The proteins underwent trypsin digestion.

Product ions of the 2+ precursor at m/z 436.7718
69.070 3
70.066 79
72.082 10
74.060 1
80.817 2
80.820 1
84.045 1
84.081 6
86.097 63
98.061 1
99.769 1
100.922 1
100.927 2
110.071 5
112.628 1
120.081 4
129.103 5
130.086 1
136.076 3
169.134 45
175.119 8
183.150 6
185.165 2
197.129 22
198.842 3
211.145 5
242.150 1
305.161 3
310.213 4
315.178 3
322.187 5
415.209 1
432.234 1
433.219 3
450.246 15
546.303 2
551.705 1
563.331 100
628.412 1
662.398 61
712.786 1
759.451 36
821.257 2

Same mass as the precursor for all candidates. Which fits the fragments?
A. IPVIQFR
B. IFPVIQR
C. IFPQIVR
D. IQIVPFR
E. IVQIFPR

Selected: A, IPVIQFR.

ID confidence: secure, 99%
Fragment annotation:
563.331  y4
70.066  immonium P
86.097  immonium L/I
662.398  y5
169.134  internal PV-CO
759.451  y6
197.129  internal PV
450.246  y3
72.082  immonium V
175.119  y1
183.150  a2
211.145  b2
322.187  y2
120.081  immonium F
310.213  b3
305.161  y2-NH3
433.219  y3-NH3
546.303  y4-NH3
432.234  y3-H2O
242.150  internal IQ
84.045  immonium Q-NH3